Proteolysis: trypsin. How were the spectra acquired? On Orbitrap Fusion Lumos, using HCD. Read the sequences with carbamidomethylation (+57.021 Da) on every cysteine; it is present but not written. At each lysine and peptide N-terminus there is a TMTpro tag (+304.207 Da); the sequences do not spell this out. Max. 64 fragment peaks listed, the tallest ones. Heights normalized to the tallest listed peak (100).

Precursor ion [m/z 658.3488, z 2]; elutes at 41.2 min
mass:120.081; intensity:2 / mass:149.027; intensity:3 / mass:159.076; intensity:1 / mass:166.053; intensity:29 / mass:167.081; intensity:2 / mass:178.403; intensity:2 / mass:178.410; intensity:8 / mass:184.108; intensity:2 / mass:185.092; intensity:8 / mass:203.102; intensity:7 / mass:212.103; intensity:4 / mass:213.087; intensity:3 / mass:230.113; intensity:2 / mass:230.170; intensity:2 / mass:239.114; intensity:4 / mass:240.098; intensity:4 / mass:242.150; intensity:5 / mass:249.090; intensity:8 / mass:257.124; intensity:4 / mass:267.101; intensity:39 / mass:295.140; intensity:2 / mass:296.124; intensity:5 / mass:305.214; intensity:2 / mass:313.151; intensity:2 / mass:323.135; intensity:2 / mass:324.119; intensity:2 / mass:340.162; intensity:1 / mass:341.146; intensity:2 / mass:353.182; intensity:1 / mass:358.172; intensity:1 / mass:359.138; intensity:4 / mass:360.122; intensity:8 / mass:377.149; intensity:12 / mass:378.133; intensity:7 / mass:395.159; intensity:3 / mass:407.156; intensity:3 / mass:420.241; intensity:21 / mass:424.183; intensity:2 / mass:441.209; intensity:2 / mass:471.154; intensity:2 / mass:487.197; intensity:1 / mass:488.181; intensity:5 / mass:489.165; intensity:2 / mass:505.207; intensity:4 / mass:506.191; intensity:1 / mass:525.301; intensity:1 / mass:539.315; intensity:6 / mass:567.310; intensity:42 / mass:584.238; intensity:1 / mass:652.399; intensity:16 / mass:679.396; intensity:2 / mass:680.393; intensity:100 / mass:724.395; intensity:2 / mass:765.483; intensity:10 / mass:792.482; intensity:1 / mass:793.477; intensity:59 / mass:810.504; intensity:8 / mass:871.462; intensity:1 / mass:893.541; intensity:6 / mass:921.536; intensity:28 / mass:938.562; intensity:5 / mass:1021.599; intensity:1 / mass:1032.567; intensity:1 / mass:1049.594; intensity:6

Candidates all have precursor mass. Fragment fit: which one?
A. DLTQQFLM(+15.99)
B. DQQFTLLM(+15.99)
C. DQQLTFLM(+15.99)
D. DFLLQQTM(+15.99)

D, which is DFLLQQTM(+15.99).

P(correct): 99%
What each peak is:
- y1, 166.05
- y2, 267.10
- y3, 395.16
- b1, 420.24
- b2, 567.31
- b3, 680.39
- b4, 793.48
- b5, 921.54
- b6, 1049.59
- y2-64, 203.10
- y2-18, 249.09
- y3-18, 377.15
- y3-17, 378.13
- y4-18, 505.21
- y4-17, 506.19
- b6-17, 1032.57
- a2, 539.32
- a3, 652.40
- a4, 765.48
- a5, 893.54
- a6, 1021.60
- int. QT-18, 212.10
- int. QT, 230.11
- int. LQ, 242.15
- int. QQ, 257.12
- int. QQT-18, 340.16
- int. QQT, 358.17
- imm(F), 120.08
- whole tag, 305.21